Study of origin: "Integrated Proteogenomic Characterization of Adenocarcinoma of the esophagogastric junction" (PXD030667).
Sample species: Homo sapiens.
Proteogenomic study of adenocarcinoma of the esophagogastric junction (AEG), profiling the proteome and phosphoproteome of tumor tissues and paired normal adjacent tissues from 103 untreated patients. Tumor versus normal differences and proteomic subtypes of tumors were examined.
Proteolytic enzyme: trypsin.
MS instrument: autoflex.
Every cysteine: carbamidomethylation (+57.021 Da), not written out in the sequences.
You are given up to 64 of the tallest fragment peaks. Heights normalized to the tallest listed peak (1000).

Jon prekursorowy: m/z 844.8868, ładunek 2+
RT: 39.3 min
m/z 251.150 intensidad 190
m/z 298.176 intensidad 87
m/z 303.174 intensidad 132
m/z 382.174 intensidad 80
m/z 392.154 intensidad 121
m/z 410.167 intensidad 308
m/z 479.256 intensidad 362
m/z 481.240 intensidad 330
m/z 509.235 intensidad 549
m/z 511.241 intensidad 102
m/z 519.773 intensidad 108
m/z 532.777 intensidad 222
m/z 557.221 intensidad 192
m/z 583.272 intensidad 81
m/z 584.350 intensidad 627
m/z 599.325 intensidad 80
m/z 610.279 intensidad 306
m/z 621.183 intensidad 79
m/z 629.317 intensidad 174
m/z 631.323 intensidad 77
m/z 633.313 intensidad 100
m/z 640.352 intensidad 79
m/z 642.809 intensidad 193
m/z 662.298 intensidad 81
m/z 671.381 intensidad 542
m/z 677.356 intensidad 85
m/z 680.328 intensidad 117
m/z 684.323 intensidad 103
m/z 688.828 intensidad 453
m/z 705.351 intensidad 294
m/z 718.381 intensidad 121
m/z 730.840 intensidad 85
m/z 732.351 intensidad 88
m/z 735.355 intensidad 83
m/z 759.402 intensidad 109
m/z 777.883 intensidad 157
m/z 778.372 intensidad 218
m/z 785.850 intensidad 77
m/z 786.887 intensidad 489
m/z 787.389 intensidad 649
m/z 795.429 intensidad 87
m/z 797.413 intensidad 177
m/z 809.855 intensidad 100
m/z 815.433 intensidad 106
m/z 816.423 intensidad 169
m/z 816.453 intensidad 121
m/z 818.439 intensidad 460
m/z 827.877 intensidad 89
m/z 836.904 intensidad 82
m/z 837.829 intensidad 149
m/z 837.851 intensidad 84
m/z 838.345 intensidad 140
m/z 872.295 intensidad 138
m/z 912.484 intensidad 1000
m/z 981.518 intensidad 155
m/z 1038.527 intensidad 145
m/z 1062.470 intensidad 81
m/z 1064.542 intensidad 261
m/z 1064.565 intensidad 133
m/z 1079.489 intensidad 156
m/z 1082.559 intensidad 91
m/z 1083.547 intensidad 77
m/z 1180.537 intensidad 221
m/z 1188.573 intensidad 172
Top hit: [Gln->pyro-Glu]-QNSPVTS[Phospho]PGSSPLAQR (0.99)
Mods: cyclisation to pyroglutamate on the N-terminus and phosphorylation on S7; Formula: C67H110N21O28P; Precursor mass error: +1.4 ppm; Matched intensity: 45%; Bond coverage: 10 of 15; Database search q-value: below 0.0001; Protein: E3 ubiquitin-protein ligase CBL-B (CBLB, Q13191); Taxon: Homo sapiens; Residues the ladder does not order: Q1-N2, G9-S10, P12-A14, Q15-R16
Peak identities: 298.176: internal PVT, 303.174: y2, 382.174: a4, 392.154: b4-H2O, 410.167: b4, 481.240: a5, 509.235: b5, 584.350: y5, 610.279: b6, 671.381: y6, 680.328: y13-NH3²⁺, 688.828: y13²⁺, 732.351: y14²⁺, 797.413: y8-H2O, 815.433: y8, 912.484: y9, 981.518: y10-H3PO4, 1062.470: y10-NH3, 1079.489: y10, 1082.559: y11-H3PO4, 1180.537: y11